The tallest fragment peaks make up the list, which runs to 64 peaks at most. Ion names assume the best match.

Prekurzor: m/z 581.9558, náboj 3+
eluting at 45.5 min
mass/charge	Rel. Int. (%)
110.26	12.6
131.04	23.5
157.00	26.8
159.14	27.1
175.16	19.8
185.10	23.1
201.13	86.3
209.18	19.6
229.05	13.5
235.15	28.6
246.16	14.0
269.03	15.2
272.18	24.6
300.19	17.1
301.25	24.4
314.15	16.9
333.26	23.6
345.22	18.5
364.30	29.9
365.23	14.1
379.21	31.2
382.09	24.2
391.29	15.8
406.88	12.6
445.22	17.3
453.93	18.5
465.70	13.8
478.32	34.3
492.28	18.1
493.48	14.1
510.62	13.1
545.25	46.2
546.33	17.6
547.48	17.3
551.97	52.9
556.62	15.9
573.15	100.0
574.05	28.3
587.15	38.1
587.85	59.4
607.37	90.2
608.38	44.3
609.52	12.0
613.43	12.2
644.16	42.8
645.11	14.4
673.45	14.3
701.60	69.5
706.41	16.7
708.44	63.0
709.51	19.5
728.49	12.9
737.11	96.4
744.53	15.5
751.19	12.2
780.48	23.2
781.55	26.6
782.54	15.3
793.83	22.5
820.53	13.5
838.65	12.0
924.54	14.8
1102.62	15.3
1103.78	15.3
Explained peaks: 131.04 = a2, 159.14 = b2, 175.16 = y1, 272.18 = b3, 333.26 = y3, 465.70 = y9++, 545.25 = y5, 546.33 = y5 M+1, 551.97 = y11++, 587.15 = y12++, 644.16 = y13++, 673.45 = y6, 701.60 = y14++, 706.41 = b15++, 737.11 = y15++, 744.53 = y7, 793.83 = y16++, 1102.62 = y11
Peptide: SALADLAGDADAKPDTGR [0.99]
Modifications: none; Chemical formula: C71H118N22O29; Calculated mass: 1742.8435 Da; Error: +1.2 ppm; Backbone bonds with an ion: 12 of 17; Measured neutral mass: 1742.846 Da

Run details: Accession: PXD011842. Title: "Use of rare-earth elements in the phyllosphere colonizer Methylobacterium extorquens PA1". Species: Methylorubrum extorquens PA1. Recorded for this sample: strain: PA1; material: bacterial cells. The protease here was trypsin. MS2 spectra: HCD, acquired on Orbitrap Fusion. Expect fragment mass errors of up to 0.5 m/z.